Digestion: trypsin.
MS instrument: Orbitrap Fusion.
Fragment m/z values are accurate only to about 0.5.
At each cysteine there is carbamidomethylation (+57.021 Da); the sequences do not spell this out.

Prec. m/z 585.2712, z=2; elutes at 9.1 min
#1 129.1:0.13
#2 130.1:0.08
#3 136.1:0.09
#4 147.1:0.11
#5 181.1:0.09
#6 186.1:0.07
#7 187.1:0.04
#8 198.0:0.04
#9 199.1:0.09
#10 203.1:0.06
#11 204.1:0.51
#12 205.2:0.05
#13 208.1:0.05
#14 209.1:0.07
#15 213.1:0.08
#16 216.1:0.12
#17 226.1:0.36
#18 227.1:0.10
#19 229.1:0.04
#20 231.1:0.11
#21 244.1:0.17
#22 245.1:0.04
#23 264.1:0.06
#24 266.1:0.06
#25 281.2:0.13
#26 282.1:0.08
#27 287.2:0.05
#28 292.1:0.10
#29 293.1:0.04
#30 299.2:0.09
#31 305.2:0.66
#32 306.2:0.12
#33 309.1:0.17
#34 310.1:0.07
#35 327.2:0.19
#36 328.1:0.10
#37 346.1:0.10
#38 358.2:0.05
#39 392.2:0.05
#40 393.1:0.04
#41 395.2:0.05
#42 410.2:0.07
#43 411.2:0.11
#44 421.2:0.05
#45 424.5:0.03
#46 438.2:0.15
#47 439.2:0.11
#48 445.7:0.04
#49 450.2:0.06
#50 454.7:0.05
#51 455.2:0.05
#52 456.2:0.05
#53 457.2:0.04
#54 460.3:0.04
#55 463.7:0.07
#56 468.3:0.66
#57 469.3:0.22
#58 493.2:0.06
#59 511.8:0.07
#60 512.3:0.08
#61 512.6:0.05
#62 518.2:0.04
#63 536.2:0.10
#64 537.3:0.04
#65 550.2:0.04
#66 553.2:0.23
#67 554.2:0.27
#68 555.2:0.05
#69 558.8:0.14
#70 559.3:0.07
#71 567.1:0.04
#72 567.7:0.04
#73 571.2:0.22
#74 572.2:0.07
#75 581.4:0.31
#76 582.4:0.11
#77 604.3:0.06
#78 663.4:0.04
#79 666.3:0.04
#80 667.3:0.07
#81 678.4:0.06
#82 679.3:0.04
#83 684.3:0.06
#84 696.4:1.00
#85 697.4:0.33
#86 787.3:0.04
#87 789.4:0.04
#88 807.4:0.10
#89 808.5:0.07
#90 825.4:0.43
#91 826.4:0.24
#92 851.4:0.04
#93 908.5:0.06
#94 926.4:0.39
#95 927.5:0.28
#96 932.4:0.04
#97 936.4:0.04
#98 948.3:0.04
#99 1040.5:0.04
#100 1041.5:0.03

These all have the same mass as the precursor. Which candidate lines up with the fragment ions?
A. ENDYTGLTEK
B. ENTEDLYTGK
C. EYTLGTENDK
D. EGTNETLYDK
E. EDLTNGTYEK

The answer is B. b and y ions with a match: 5 for A, 11 for B, 6 for C, 4 for D and 7 for E.

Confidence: 0.99
Peak assignments: y1-H2O at 129.1, immonium Y at 136.1, y1 at 147.1, y2-H2O at 186.1, y2 at 204.1, a2 at 216.1, b2-H2O at 226.1, b2 at 244.1, y3-H2O at 287.2, y3 at 305.2, b3-H2O at 327.2, y4-H2O at 450.2, y4 at 468.3, y4 iso1 at 469.3, b5-H2O at 571.2, y5 at 581.4, y5 iso1 at 582.4, y6-H2O at 678.4, b6-H2O at 684.3, y6 at 696.4, y6 iso1 at 697.4, y7-H2O at 807.4, y7 at 825.4, y7 iso1 at 826.4, y8-H2O at 908.5, y8 at 926.4, y8 iso1 at 927.5, b8-H2O at 948.3, y9 at 1040.5